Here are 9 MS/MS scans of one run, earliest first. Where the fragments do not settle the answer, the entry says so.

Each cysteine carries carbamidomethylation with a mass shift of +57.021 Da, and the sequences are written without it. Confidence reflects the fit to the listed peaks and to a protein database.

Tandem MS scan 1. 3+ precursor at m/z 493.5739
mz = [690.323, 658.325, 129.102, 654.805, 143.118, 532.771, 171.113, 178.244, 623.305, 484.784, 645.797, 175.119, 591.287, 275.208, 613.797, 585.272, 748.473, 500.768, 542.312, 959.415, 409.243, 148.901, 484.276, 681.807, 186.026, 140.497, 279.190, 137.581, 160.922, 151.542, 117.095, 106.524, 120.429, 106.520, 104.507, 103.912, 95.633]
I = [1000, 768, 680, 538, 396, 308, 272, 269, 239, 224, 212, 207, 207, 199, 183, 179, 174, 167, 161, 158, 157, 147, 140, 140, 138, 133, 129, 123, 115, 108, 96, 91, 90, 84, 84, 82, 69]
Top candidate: VAEDGRHYEM[+15.9949]KK (80%)
Neutral mass: 1477.700 Da
Identified fragments: {"y1-H2O": 129.10, "a2": 143.12, "b2": 171.11, "y2": 275.21, "y8-CH4SO^2": 500.77, "y8^2": 532.77, "y10-H2O^2": 645.80, "y10^2": 654.81, "y11-CH4SO^2": 658.33, "y11-NH3^2": 681.81, "y11^2": 690.32}

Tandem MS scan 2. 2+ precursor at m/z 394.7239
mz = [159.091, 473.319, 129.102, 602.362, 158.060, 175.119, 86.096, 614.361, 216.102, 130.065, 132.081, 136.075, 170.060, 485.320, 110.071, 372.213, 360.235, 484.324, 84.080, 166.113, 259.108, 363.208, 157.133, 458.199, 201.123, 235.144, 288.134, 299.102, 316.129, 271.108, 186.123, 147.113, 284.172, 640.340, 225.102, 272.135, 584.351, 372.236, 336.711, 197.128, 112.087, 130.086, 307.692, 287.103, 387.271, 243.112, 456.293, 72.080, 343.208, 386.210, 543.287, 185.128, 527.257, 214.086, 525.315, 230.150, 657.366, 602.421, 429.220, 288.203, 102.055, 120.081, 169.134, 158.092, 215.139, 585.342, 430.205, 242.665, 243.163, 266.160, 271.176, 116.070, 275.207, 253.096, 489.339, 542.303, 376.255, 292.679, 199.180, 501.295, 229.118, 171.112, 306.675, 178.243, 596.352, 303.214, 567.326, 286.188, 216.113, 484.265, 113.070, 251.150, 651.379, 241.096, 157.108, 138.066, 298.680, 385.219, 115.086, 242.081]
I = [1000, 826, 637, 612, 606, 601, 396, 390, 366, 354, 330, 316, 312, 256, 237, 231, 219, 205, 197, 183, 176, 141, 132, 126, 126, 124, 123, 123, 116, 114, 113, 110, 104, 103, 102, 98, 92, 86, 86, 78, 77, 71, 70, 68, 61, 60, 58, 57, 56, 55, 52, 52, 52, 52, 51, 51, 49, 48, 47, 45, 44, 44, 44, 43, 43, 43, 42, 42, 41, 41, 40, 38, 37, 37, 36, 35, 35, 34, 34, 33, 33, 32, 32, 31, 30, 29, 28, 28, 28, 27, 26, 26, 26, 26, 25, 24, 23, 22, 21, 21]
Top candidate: no confident match
Neutral mass: 787.433 Da

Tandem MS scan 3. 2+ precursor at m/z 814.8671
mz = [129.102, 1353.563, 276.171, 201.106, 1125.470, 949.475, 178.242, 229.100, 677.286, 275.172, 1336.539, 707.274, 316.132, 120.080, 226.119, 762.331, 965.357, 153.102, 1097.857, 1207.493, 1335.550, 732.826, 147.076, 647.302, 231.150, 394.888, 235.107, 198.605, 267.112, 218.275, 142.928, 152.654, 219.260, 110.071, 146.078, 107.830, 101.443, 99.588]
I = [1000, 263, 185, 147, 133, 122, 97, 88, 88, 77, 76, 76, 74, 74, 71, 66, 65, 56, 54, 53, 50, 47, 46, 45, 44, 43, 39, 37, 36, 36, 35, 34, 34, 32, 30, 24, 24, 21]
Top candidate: KVM[+15.9949]ENCMKAMNEK (20%) / KVMENCM[+15.9949]KAMNEK (10%) / KVMENCMKAM[+15.9949]NEK (5%)
These differ only in where the modification sits.
Neutral mass: 1627.720 Da
Identified fragments (top candidate): {"y1-H2O": 129.10, "b11^2": 677.29, "y9": 1125.47, "b11-H2O": 1335.55, "b11-NH3": 1336.54, "b11": 1353.56}

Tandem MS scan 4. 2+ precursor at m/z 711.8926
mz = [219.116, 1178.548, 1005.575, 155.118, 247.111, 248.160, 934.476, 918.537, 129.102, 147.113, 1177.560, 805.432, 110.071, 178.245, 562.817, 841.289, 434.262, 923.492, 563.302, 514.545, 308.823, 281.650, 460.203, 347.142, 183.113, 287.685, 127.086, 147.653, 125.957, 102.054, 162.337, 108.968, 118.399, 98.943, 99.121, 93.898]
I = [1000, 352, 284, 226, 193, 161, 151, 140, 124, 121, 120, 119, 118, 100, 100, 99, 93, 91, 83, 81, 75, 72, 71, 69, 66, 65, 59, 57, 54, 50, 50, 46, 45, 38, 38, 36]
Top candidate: unknown
Neutral mass: 1421.771 Da

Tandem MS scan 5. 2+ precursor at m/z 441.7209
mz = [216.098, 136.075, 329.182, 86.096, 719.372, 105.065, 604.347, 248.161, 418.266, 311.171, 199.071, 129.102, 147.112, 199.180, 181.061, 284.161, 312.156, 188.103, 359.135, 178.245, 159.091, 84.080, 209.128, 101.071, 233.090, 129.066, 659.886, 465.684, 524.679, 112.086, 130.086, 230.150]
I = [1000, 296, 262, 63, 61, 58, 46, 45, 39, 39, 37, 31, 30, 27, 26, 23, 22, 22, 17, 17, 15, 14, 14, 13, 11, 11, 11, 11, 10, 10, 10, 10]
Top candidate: no peptide assigned
Neutral mass: 881.427 Da

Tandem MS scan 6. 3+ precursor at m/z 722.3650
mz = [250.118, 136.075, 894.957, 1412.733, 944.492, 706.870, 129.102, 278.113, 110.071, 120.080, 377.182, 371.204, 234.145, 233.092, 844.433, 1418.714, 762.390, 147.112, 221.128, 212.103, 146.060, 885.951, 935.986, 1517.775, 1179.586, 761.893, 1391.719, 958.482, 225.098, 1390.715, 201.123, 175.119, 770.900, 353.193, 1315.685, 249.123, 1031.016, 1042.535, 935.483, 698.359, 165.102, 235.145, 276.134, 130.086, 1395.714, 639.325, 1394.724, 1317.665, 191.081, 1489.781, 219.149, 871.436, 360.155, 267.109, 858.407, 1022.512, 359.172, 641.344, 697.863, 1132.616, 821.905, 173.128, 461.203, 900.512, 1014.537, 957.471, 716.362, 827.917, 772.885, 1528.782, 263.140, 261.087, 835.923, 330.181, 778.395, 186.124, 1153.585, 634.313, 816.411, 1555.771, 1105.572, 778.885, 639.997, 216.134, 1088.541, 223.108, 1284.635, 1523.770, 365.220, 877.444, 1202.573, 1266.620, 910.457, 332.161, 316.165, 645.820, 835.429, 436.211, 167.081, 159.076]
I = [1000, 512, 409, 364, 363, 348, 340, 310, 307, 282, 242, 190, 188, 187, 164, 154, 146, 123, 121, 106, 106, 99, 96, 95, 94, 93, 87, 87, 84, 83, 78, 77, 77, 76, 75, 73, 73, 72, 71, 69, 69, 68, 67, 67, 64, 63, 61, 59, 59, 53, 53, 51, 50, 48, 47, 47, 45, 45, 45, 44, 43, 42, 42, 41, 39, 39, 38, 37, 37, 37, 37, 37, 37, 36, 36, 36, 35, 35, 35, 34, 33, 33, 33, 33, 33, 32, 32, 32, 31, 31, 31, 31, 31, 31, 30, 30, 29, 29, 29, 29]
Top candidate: no peptide assigned
Neutral mass: 2164.073 Da

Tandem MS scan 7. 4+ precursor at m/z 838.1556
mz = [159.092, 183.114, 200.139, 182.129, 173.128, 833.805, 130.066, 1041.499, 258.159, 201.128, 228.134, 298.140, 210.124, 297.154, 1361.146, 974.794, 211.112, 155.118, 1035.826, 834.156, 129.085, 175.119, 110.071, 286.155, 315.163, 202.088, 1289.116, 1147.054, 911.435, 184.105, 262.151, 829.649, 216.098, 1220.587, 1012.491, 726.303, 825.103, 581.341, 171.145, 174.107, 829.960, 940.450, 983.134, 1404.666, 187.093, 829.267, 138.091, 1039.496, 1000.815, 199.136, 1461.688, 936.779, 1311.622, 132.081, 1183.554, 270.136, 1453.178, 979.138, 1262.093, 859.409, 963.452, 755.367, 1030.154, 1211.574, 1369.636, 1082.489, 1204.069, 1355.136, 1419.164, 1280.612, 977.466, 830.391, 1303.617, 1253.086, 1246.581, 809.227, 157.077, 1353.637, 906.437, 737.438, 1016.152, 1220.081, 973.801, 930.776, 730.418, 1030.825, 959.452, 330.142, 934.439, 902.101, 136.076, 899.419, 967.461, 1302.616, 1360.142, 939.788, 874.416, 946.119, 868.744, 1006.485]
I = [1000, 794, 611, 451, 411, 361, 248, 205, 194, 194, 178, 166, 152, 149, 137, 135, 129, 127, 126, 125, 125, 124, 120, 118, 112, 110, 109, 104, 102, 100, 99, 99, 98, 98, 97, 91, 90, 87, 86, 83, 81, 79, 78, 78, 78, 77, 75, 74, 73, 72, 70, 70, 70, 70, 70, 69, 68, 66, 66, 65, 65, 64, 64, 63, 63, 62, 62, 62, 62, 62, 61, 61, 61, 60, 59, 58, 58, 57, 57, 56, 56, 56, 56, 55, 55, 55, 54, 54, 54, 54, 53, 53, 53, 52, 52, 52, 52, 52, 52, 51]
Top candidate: unidentified
Neutral mass: 3348.593 Da

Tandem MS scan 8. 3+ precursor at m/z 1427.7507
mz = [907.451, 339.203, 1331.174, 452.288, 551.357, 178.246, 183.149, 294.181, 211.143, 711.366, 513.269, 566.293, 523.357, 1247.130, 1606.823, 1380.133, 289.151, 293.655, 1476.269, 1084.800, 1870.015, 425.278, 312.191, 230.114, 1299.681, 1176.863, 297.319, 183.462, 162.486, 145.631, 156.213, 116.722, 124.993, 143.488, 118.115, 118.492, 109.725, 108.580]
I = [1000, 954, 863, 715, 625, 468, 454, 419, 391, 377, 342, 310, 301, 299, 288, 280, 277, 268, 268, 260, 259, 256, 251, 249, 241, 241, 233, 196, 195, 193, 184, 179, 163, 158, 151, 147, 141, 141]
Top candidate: unidentified
Neutral mass: 4280.230 Da

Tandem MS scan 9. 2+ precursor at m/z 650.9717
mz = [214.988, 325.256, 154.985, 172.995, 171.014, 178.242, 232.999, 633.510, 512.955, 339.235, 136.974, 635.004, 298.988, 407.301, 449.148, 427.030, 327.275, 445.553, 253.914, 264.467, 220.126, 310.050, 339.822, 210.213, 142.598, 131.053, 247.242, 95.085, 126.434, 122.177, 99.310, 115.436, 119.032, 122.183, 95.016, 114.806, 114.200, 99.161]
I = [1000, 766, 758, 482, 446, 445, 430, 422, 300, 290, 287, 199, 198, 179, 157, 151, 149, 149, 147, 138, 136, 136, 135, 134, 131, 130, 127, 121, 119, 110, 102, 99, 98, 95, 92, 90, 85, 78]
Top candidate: no reliable match
Neutral mass: 1299.929 Da

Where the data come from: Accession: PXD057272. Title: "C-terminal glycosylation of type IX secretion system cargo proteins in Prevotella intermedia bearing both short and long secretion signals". The sample was obtained from Prevotella intermedia ATCC 25611 = DSM 20706. Recorded for this sample: strain: ATCC 25611; medium: brain-heart infusion and tryptic soy broth with hemin, vitamin K and cysteine; time: 24 h growth. Peptides were produced with trypsin as the protease. The data come from Orbitrap Fusion Lumos.